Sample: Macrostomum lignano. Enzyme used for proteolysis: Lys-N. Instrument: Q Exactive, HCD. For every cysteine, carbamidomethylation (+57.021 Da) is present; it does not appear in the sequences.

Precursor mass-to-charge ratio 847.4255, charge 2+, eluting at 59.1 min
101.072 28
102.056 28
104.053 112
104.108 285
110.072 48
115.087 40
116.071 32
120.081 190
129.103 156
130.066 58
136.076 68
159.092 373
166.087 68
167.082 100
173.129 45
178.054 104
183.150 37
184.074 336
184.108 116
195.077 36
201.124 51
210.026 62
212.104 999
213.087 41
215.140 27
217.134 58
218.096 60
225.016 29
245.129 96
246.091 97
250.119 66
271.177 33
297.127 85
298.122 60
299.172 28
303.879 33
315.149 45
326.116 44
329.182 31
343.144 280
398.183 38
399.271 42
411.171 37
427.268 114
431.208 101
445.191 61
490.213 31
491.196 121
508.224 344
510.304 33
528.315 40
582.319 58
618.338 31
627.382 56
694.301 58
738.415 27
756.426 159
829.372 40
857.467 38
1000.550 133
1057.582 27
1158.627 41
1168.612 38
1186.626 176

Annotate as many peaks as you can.
* 159.092 = immonium W
* 508.224 = y4
* 343.144 = int(PNM)
* 120.081 = immonium F
* 1186.626 = b11
* 756.426 = b8
* 1000.550 = b10
* 491.196 = y4-NH3
* 427.268 = b5
* 104.053 = immonium M
* 431.208 = int(PFW)
* 297.127 = y2
* 166.087 = y1
* 694.301 = y5
* 627.382 = b7
* 399.271 = a5
* 1158.627 = a11
* 528.315 = b6
* 398.183 = int(WPN)
* 1168.612 = b11-H2O
* 411.171 = y3
* 510.304 = b6-H2O
* 271.177 = b3
* 490.213 = y4-H2O
* 329.182 = int(AGVT)
* 102.056 = immonium E
* 299.172 = int(AAGV)
* 738.415 = b8-H2O

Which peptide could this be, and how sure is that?
KAAGVTVEPFWPNMF
Reliability: 99%

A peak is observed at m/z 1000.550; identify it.
Peak m/z 1000.550 -> b10: the first 10 residues (KAAGVTVEPF), charge 1+.

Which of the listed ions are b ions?
b3, b5, b6, b7, b8, b10 and b11.